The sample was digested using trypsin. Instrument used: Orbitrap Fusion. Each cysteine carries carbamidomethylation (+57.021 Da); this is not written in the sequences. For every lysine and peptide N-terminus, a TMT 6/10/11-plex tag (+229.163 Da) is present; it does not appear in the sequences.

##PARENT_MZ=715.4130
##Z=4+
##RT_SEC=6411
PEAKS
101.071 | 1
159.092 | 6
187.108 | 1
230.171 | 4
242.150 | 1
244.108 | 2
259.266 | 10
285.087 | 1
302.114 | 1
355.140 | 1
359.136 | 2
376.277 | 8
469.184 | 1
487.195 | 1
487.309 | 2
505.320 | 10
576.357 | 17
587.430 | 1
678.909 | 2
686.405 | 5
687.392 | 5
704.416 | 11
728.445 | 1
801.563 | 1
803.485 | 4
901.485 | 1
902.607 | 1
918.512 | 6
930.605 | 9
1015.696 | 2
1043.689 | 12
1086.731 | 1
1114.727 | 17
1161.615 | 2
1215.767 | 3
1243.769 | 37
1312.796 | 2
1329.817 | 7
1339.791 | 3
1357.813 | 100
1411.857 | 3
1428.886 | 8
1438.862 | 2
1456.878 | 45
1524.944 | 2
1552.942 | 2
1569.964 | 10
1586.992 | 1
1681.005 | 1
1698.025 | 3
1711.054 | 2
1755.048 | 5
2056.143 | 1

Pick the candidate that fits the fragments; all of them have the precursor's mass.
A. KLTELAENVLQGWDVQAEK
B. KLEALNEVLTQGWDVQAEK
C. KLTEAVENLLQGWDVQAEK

A, i.e. KLTELAENVLQGWDVQAEK. Ion types: b and y; matched: 19 for A, 12 for B and 15 for C.

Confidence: near certain, 99%
Peak identities: Imm-Q 101.071 | Imm-W 159.092 | whole tag 230.171 | LQ internal 242.150 | GW internal 244.108 | WD internal 302.114 | GWD internal 359.136 | y1 376.277 | QGWD internal 487.195 | y2-18 487.309 | y2 505.320 | y3 576.357 | b1 587.430 | y4-18 686.405 | y4-17 687.392 | y4 704.416 | b3 801.563 | y5 803.485 | y6-17 901.485 | a4 902.607 | y6 918.512 | b4 930.605 | a5 1015.696 | b5 1043.689 | a6 1086.731 | b6 1114.727 | y8 1161.615 | a7 1215.767 | b7 1243.769 | a8 1329.817 | b8-18 1339.791 | b8 1357.813 | a9 1428.886 | b9-18 1438.862 | b9 1456.878 | b10-17 1552.942 | b10 1569.964 | b11-17 1681.005 | b11 1698.025 | b12 1755.048 | b14 2056.143